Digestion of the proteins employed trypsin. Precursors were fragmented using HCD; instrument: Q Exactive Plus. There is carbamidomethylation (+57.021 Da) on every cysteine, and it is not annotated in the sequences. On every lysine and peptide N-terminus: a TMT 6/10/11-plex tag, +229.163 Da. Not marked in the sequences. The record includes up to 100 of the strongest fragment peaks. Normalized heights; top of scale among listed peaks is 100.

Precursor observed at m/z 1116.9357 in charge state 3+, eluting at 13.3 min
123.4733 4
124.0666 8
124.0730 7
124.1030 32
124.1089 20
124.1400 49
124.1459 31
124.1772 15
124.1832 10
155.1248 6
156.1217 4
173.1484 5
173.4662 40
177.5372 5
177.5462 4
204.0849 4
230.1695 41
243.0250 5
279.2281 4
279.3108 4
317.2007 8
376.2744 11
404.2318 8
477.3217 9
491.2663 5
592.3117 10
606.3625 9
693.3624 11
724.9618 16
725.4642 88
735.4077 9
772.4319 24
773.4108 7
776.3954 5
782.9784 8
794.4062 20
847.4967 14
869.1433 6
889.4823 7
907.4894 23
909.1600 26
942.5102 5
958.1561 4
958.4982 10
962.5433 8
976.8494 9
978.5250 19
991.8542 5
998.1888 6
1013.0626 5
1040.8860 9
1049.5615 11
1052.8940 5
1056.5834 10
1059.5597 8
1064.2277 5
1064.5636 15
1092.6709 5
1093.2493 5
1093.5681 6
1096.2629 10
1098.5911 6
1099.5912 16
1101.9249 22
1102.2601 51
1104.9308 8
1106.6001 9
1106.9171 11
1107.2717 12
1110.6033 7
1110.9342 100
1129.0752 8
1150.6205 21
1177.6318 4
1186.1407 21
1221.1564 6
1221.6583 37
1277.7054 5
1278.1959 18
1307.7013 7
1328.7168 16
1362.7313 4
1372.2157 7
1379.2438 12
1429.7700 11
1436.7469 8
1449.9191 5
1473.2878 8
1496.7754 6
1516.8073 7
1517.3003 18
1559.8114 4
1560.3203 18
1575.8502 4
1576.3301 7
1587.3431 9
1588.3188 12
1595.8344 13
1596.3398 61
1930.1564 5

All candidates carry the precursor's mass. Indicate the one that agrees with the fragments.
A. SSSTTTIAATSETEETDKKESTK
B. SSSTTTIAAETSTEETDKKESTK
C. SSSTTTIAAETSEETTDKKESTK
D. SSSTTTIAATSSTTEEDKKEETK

Option D. The matched b and y ions number 22 for A, 21 for B, 21 for C and 34 for D.

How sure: 0.99
Ions assigned: 230.1695 [whole tag], 317.2007 [b1], 376.2744 [y1], 404.2318 [b2], 477.3217 [y2], 491.2663 [b3], 592.3117 [b4], 606.3625 [y3], 693.3624 [b5], 725.4642 [y6^2], 735.4077 [y4], 776.3954 [b6-H2O], 782.9784 [y7^2], 794.4062 [b6], 847.4967 [y8^2], 889.4823 [b7-H2O], 907.4894 [b7], 962.5433 [y10^2], 978.5250 [b8], 1013.0626 [y11^2], 1049.5615 [b9], 1056.5834 [y12^2], 1092.6709 [y5], 1110.9342 [prec-H2O^3], 1129.0752 [b18^2], 1150.6205 [b10], 1177.6318 [y15-NH3^2], 1186.1407 [y15^2], 1221.6583 [y16^2], 1278.1959 [y17^2], 1307.7013 [b19^2], 1328.7168 [y18^2], 1372.2157 [b20^2], 1379.2438 [y19^2], 1429.7700 [y20^2], 1436.7469 [b21^2], 1449.9191 [y6], 1473.2878 [y21^2], 1516.8073 [y22^2], 1517.3003 [y22^2 iso1]